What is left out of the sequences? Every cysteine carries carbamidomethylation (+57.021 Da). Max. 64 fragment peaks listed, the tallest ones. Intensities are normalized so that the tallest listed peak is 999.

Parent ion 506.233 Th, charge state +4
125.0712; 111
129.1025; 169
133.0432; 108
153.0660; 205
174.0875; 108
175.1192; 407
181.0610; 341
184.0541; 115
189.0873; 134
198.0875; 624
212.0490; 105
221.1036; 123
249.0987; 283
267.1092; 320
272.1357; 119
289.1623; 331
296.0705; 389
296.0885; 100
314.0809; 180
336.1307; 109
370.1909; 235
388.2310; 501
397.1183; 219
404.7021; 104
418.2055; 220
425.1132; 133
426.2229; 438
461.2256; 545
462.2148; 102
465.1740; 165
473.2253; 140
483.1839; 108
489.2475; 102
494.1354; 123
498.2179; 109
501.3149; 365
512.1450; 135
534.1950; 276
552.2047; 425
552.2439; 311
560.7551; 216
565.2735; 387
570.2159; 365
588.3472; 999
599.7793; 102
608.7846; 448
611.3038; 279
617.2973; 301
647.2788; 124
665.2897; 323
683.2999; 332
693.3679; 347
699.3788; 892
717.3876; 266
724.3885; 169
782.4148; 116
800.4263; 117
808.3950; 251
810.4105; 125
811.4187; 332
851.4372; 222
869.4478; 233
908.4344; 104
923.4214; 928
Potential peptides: no confident match
Observed mass: 2020.903 Da

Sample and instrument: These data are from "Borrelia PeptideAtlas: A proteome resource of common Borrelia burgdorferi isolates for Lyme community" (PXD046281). Sample origin: Borreliella burgdorferi.